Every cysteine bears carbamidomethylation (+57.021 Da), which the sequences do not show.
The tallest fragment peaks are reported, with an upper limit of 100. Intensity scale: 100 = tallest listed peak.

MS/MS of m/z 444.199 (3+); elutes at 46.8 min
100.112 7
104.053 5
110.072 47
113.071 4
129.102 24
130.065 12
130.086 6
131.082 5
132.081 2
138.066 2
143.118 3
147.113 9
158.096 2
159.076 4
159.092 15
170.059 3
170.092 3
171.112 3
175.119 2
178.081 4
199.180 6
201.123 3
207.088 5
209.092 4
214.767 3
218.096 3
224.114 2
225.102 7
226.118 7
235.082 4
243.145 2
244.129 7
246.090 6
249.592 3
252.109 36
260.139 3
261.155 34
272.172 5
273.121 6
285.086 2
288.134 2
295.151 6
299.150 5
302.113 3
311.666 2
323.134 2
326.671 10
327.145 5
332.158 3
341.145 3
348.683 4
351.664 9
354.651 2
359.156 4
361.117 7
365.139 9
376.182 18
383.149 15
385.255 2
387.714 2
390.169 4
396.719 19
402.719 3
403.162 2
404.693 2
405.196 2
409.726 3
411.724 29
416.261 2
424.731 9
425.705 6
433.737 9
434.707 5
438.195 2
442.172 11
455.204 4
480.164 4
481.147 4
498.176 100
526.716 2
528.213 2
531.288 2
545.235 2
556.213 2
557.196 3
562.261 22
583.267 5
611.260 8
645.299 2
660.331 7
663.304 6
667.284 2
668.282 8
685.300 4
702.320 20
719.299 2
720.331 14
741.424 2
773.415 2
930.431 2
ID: HNMDIGTWDNK
Conf.: 99%
Close rivals: none
Modifications: none
Theoretical neutral mass: 1329.5772 Da
Explained intensity: 65%
Peak annotations:
* 498.176 = b(4)
* 110.072 = imm(H)
* 252.109 = b(2)
* 261.155 = y(2)
* 129.102 = y(1)-H2O
* 562.261 = y(4)
* 702.320 = y(6)-H2O
* 376.182 = y(3)
* 383.149 = b(3)
* 159.092 = imm(W)
* 720.331 = y(6)
* 147.113 = y(1)
* 365.139 = b(3)-H2O
* 351.664 = y(6)-H2O++
* 611.260 = b(5)
* 668.282 = b(6)
* 361.117 = int(NMD)
* 244.129 = y(2)-NH3
* 273.121 = y(4)-NH3++
* 246.090 = int(NM)
* 663.304 = y(5)
* 130.086 = y(1)-NH3
* 583.267 = a(5)
* 131.082 = y(2)++
* 104.053 = imm(M)
* 159.076 = int(GT)
* 481.147 = b(4)-NH3
* 235.082 = b(2)-NH3
* 480.164 = b(4)-H2O
* 359.156 = y(3)-NH3
* 249.592 = b(4)++
* 302.113 = int(WD)
* 260.139 = int(TW-CO)
* 143.118 = int(IG-CO)
* 218.096 = int(NM-CO)
* 332.158 = y(5)++
* 171.112 = int(IG)
* 526.716 = b(9)-H2O++
* 288.134 = int(TW)
* 545.235 = y(4)-NH3
* 403.162 = int(TWD)
* 438.195 = p-H2O+++
* 224.114 = a(2)
* 930.431 = y(8)-H2O
* 243.145 = y(2)-H2O
* 645.299 = y(5)-H2O

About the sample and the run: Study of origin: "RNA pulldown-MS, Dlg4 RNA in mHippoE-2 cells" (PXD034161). The sample originates from Mus musculus. The study seeks RNA-binding proteins that prefer m6A-modified RNA, using a biotinylated RNA bait from a known m6A site in the Dlg4 (PSD-95) mRNA 3'-UTR. Lysates of a mouse hippocampal cell line were pulled down with m6A-RNA, unmodified A-RNA or no RNA, and the eluates were compared by proteomics. Sample conditions: strain: mHippoE-2; material: hippocampal cell line lysate; extract: RNA pulldown, streptavidin-agarose, biotin elution. The enzyme used for digestion was trypsin. Spectra were acquired on Q Exactive HF.